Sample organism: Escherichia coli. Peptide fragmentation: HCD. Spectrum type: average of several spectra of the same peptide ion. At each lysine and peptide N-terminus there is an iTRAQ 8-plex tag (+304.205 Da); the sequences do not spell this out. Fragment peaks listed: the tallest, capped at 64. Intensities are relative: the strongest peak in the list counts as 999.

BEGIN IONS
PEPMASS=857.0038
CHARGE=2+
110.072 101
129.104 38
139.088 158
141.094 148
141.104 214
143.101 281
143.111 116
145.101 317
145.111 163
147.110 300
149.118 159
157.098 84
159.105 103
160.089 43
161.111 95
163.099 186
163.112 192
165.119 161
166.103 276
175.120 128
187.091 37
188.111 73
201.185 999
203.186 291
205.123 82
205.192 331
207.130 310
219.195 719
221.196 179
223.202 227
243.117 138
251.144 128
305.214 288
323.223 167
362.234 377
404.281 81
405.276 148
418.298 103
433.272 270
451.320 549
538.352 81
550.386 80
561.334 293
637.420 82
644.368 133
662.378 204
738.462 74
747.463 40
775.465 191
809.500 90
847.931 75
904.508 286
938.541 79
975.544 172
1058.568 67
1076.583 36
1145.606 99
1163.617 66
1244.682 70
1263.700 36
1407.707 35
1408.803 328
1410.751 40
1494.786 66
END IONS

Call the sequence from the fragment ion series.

In neutral form, the 2+ precursor at m/z 857.0038 has a mass of 1711.993 Da.

The y series is read from the C-terminus and starts from water plus a proton (19.018):
y1 451.320: +432.302 = K(+304.21)
y2 550.386: +99.066 = V
y3 637.420: +87.034 = S
y4 738.462: +101.042 = T
y5 809.500: +71.038 = A
y6 938.541: +129.041 = E
Delta mass, final y ion to intact peptide (MH+): 774.46 = an unread stretch

b fragments, read from the N-terminus, starting with one proton (1.007):
b1 362.234: +361.227 = G with the terminal +304.21
b2 433.272: +71.038 = A
b3 561.334: +128.062 = Q
b4 662.378: +101.044 = T
b5 775.465: +113.087 = L/I
b6 904.508: +129.043 = E
b7 975.544: +71.036 = A
b8 1076.583: +101.039 = T
b9 1163.617: +87.034 = S
Going from the last b ion to the whole peptide (MH+ minus water): 531.37 = possibly K(+304.21) + V

Match = GAQTIEATSVK, mass (calc.) = 1711.993 Da. Note that the steps do not separate L from I.

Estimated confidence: very strong
Ions assigned:
mz,ion
451.320,y1
550.386,y2
637.420,y3
738.462,y4
809.500,y5
938.541,y6
362.234,b1
433.272,b2
561.334,b3
662.378,b4
775.465,b5
904.508,b6
975.544,b7
1076.583,b8
1163.617,b9
1263.700,y9-NH3
644.368,b4-H2O
1058.568,b8-H2O
1145.606,b9-H2O
1244.682,b10-H2O
405.276,a2
747.463,a5
305.214,intact tag